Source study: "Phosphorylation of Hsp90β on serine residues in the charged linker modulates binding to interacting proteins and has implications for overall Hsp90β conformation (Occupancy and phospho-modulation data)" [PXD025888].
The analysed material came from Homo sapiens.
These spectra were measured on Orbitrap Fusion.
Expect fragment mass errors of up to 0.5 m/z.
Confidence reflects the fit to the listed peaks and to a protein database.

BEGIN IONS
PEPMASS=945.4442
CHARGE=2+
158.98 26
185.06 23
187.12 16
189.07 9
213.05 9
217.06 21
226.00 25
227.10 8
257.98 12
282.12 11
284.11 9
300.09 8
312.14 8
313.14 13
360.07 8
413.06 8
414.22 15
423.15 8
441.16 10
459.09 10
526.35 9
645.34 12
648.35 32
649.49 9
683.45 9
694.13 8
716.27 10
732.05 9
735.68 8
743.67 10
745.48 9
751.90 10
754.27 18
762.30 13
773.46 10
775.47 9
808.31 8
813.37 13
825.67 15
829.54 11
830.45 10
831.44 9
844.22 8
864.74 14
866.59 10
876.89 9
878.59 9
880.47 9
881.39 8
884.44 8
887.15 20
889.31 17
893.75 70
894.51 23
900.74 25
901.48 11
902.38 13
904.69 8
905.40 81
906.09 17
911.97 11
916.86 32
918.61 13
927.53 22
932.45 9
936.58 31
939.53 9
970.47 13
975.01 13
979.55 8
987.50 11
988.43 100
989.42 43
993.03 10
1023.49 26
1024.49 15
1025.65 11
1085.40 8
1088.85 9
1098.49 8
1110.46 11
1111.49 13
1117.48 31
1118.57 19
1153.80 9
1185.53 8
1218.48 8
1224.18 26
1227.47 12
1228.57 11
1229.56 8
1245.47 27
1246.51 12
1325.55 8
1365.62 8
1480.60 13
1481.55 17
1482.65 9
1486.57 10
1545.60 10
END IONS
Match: SVASGGWQEPENPHTQR(+10.01) [almost certain]
Modified residues: a heavy SILAC label on R17 | Calculated monoisotopic mass: 1888.8692 Da | Organism: Homo sapiens | Neutral mass: 1888.874 Da | Order not fixed by the main ion series: S1-V2, P10-E11, P13-H14
Annotated peaks:
m/z 185.06: y1
m/z 313.14: y2
m/z 414.22: y3
m/z 648.35: y5
m/z 762.30: y6
m/z 988.43: y8
m/z 1117.48: y9
m/z 1245.47: y10
m/z 716.27: y11 2+
m/z 1545.60: y13
m/z 187.12: b2
m/z 257.98: b3
m/z 459.09: b6
m/z 645.34: b7
m/z 902.38: b9
m/z 970.47: y8-H2O
m/z 441.16: b6-H2O
m/z 884.44: b9-H2O
m/z 1110.46: b11-H2O
m/z 1111.49: b11-NH3
m/z 773.46: y13 2+ or b8
m/z 936.58: parent-H2O 2+
m/z 649.49: y5 13C
m/z 989.42: y8 13C
m/z 1118.57: y9 13C
m/z 1246.51: y10 13C